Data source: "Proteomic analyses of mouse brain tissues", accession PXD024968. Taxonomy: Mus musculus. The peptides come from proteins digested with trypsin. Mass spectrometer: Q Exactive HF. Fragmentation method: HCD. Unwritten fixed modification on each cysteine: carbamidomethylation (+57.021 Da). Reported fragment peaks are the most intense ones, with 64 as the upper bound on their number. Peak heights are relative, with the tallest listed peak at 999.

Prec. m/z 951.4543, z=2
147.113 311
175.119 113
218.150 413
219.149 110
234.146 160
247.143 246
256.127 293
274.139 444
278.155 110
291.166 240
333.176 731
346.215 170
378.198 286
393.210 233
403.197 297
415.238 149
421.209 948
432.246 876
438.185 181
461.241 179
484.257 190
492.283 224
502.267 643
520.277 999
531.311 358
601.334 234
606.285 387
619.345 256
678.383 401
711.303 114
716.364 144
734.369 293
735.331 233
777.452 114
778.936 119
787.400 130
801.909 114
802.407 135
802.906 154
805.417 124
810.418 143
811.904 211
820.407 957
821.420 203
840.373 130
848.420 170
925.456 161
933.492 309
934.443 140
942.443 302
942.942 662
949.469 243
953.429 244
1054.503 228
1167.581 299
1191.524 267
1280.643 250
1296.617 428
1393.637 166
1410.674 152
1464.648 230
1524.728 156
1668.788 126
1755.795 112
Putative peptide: FDSGRYNLTLENNSGSK [99%]
Elemental formula: C80H124N24O30
Calculated mass: 1900.8915 Da
Precursor error: +1.3 ppm
Matched intensity: 38%
Protein match: Titin (Ttn, A2ASS6)
Position in protein: 26960-26976
Interpreted peaks:
m/z 820.41: y15(2+)
m/z 942.94: parent-NH3(2+)
m/z 274.14: y3-NH3
m/z 1296.62: b11
m/z 606.29: y6
m/z 147.11: y1
m/z 942.44: parent-H2O(2+)
m/z 1167.58: b10
m/z 378.20: y4
m/z 953.43: b8
m/z 949.47: y9
m/z 291.17: y3
m/z 735.33: y7
m/z 1054.50: b9
m/z 811.90: y15-NH3(2+)
m/z 848.42: y8
m/z 1393.64: b12-NH3
m/z 925.46: a8
m/z 234.15: y2
m/z 1524.73: b13
m/z 1410.67: b12
m/z 840.37: b7
m/z 1668.79: b15
m/z 1755.80: b16